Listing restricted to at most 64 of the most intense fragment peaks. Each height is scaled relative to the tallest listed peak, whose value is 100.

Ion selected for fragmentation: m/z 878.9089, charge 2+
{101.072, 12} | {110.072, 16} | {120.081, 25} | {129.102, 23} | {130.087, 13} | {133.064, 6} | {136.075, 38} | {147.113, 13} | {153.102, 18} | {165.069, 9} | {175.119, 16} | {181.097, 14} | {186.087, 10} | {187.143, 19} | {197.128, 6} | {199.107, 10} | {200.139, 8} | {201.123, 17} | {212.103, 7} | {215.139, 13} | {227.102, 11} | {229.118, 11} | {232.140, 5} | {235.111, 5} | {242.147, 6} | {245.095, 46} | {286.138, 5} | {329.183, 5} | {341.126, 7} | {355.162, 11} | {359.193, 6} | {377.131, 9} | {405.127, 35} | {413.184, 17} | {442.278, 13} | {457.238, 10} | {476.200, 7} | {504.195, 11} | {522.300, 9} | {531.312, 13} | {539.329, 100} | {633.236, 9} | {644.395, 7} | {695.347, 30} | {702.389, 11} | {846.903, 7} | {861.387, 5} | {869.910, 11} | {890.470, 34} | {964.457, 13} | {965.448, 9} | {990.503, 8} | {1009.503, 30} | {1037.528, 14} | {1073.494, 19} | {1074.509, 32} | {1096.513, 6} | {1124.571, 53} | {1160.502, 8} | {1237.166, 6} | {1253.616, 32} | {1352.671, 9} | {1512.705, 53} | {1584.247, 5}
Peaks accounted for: 120.081 [immonium F], 136.075 [immonium Y], 175.119 [y1], 181.097 [b2-CH4SO], 201.123 [internal VE-CO], 229.118 [internal VE], 232.140 [y2], 245.095 [b2], 341.126 [b3-CH4SO], 377.131 [a3], 405.127 [b3], 442.278 [y4], 476.200 [a4], 504.195 [b4], 522.300 [y5-NH3], 539.329 [y5], 633.236 [b5], 702.389 [y6], 846.903 [precursor-CH4SO++], 869.910 [precursor-H2O++], 890.470 [y8], 1037.528 [y9], 1124.571 [y10], 1253.616 [y11], 1352.671 [y12], 1512.705 [y13]
Candidate sequences:
1. PM(ox)C(cam)VESFSTYPPLGR | medium, 75%
2. P(ox)MC(cam)VESFSTYPPLGR | very low, 20%
Same sequence; the site is what is uncertain.
Protein match: Elongation factor 1-alpha (eef1a, Q92005) | Location: 409-423

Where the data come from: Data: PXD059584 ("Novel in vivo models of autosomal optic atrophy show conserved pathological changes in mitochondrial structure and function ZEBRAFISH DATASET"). The sample derives from Danio rerio. The sample was digested using trypsin. MS/MS acquired on Q Exactive. Note that fragments of known charge are reported as if singly charged.